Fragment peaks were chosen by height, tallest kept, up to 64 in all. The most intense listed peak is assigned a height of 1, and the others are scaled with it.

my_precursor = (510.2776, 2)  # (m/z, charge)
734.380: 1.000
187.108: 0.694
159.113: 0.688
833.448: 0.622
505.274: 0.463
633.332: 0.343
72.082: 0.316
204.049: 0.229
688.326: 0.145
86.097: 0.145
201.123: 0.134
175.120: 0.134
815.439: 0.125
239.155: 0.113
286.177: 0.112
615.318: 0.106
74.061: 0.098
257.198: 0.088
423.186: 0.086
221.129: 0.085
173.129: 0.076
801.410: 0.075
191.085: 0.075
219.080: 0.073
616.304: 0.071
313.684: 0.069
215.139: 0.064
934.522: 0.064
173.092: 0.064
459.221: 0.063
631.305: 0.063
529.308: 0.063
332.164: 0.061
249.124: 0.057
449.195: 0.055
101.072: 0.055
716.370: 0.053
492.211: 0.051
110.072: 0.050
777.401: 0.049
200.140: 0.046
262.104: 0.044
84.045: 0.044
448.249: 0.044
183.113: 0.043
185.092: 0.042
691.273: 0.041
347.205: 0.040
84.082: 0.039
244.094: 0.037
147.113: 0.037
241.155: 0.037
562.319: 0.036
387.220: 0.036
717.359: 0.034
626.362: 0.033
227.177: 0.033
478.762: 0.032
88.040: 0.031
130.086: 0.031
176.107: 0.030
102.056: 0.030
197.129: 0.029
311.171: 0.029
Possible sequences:
- SVVTQGTATR	confident, 99%
Mods: none; Molecular formula: C41H74N14O16; Calculated mass: 1018.5407 Da; Protein: Protein DOP1A (DOP1A, Q5JWR5); Order not shown by the fragments: S1-V2, A8-T9
Matched peaks:
72.082	imm(V)
74.061	imm(T)
84.045	imm(Q-NH3)
101.072	imm(Q)
159.113	a2+
173.092	internal TA
173.129	internal VT-CO
175.120	y1+
183.113	internal VT-H2O
187.108	b2+
201.123	internal VT
286.177	b3+
347.205	y3+
387.220	b4+
448.249	y4+
505.274	y5+
615.318	y6-H2O+
616.304	y6-NH3+
633.332	y6+
716.370	y7-H2O+
717.359	y7-NH3+
734.380	y7+
815.439	y8-H2O+
833.448	y8+

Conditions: The analysed material came from Homo sapiens. Sample details: extract: MHC class I immunoprecipitated peptides. Measurement was carried out with no protease digestion. Instrument for these spectra: orbitrap.